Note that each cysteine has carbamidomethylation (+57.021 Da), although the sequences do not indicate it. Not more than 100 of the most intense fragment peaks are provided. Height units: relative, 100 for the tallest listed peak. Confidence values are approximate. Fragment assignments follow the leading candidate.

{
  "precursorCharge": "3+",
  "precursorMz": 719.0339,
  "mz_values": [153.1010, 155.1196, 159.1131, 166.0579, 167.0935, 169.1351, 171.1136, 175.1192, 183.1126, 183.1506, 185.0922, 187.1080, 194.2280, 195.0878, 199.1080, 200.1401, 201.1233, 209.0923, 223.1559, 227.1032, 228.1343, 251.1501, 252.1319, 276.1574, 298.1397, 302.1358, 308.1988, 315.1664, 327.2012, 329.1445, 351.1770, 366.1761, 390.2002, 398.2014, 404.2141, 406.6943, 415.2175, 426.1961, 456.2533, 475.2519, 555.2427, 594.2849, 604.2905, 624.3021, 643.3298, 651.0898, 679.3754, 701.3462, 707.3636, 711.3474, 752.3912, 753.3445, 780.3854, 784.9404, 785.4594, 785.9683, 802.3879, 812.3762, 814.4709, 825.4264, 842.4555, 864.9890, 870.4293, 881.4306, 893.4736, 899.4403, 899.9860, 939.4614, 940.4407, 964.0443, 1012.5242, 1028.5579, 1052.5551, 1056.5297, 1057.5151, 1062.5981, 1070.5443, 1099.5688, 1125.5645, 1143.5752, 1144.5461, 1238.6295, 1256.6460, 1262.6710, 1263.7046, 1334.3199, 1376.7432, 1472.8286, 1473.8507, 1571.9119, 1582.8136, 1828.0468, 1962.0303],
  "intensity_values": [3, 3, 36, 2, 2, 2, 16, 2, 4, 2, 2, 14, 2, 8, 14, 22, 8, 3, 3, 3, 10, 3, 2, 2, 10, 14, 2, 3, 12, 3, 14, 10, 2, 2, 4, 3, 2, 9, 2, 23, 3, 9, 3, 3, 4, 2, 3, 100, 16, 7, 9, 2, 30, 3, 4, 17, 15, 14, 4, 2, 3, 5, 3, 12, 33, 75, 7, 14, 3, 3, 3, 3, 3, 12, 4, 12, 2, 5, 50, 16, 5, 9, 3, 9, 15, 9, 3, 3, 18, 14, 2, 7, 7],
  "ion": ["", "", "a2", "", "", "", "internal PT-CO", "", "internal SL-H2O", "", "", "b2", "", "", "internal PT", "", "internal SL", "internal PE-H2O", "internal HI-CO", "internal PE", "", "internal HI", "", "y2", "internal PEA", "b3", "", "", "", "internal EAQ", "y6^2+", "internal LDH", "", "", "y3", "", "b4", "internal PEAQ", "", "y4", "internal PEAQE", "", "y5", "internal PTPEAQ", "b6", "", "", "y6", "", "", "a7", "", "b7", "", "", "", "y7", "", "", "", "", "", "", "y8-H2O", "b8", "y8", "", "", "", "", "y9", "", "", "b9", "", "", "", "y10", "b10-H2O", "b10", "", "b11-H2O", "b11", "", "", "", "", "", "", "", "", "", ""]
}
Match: SVDILDHIYSLPTPEAQEK
Match confidence: 0.99
Mods: none
Molecular formula: C96H151N23O33
Calculated mass: 2154.0845 Da
Precursor error: -2.1 ppm
Share of listed intensity explained: 64%
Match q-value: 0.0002
From protein: HAD superfamily hydrolase (BJF96_g7263, A0A2J8EG67)
Measured neutral mass: 2154.080 Da

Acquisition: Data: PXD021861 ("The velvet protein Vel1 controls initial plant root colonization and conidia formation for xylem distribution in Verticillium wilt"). The biological material was derived from Verticillium dahliae JR2. Mycelium grown 72 h in potato dextrose medium; lysate GFP-Trap pull-down, glycine elution, chloroform-methanol precipitation, RapiGest, trypsin digestion, StageTip cleanup; nanoLC on PepMap C18 50 cm column, Q Exactive HF, HCD, label-free quantification. Experimental condition: strain: JR2; material: mycelium; medium: potato dextrose medium; time: 72 h growth; extract: GFP-Trap affinity pull-down. Digestion: trypsin. Measurements were performed with Q Exactive HF as the instrument. Charge deconvolution was applied to those fragments whose charge was readable.